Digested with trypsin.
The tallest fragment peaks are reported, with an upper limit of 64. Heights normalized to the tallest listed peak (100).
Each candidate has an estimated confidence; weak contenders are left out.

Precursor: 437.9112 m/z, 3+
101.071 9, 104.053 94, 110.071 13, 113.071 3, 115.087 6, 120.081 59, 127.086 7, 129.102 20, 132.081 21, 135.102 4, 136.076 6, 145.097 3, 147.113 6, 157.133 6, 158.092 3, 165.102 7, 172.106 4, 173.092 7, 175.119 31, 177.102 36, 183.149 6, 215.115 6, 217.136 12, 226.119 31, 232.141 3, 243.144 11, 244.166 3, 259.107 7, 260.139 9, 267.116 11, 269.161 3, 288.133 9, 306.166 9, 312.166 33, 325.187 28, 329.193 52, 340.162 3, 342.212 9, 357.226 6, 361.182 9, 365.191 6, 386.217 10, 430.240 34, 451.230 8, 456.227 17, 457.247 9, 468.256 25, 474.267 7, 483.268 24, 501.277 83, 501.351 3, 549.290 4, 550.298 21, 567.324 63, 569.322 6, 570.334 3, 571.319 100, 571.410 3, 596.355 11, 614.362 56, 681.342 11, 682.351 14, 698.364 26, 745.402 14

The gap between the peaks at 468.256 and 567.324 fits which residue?
With a residue mass of 99.068, valine (V) matches the gap of 99.068.

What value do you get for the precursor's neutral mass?
Result 1310.712 Da; calc: (m/z − 1.00728) × 3.

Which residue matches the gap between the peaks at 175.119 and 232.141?
With a residue mass of 57.021, glycine (G) matches the gap of 57.022.

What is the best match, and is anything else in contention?
KNPQVMIATPGR (confidence 99%)

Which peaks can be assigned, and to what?
175.119	y1
232.141	y2
329.193	y3
165.102	y3²⁺
430.240	y4
501.277	y5
614.362	y6
745.402	y7
243.144	b2
468.256	b4
567.324	b5
698.364	b6
158.092	y1-NH3
215.115	y2-NH3
312.166	y3-NH3
483.268	y5-H2O
596.355	y6-H2O
226.119	b2-NH3
113.071	b2-H2O²⁺
451.230	b4-NH3
550.298	b5-NH3
681.342	b6-NH3
145.097	int. AT-CO
173.092	int. AT
325.187	int. PQV
340.162	int. NPQ
456.227	int. PQVM
101.071	immonium Q
104.053	immonium M

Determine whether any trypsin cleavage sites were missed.
1, C-terminal to K1.

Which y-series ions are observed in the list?
y1, y2, y3, y4, y5, y6 and y7.